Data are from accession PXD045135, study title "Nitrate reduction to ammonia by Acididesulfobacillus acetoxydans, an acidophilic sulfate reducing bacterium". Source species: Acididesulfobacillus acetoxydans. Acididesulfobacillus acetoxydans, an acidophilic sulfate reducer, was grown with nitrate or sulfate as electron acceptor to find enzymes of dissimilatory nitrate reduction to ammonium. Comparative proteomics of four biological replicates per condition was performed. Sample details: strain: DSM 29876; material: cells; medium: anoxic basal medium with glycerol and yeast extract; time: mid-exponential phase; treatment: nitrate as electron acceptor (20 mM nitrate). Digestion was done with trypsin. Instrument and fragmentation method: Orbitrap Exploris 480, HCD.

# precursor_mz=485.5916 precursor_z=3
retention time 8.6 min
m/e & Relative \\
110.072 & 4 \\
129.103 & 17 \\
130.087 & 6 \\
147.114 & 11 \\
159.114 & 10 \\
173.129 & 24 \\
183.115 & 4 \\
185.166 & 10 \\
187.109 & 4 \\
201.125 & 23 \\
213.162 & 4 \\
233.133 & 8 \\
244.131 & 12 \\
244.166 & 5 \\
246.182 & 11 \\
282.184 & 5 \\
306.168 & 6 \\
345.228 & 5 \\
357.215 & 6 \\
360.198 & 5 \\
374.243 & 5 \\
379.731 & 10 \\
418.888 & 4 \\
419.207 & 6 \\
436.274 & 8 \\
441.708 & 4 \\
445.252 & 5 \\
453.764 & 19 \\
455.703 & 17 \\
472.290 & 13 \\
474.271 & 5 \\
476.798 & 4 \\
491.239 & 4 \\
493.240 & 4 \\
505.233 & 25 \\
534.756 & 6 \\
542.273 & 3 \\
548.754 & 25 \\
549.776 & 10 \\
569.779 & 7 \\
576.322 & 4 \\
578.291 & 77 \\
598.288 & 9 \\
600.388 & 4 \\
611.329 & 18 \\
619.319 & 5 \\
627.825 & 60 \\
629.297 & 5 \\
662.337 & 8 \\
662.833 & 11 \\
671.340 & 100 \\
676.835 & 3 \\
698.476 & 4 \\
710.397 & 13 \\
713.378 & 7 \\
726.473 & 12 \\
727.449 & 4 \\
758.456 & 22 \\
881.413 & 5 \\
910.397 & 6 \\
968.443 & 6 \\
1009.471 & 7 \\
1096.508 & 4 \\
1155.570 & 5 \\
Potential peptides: {"ISVGGGRDHAMQVK": "99%"}
Chemical formula: C60H103N21O19S | Monoisotopic mass: 1453.7460 Da | Share of listed intensity explained: 58% | Cleavages seen: 9 of 13 | Taxon: Acididesulfobacillus acetoxydans | Precursor neutral mass: 1453.753 Da | Residues whose order the peaks leave open: G5-D8, A10-M11
Ions assigned: 147.114 (y1), 246.182 (y2), 374.243 (y3), 576.322 (y5), 713.378 (y6), 549.776 (y10^2), 1155.570 (y11), 578.291 (y11^2), 627.825 (y12^2), 418.888 (y12^3), 671.340 (y13^2), 201.125 (b2), 357.215 (b4), 129.103 (y1-H2O), 130.087 (y1-NH3), 569.779 (y11-NH3^2), 619.319 (y12-NH3^2), 662.337 (y13-H2O^2), 662.833 (y13-NH3^2), 183.115 (b2-H2O), 282.184 (b3-H2O), 173.129 (a2), 159.114 (internal SV-CO), 187.109 (internal SV), 244.131 (internal SVG), 110.072 (imm(H))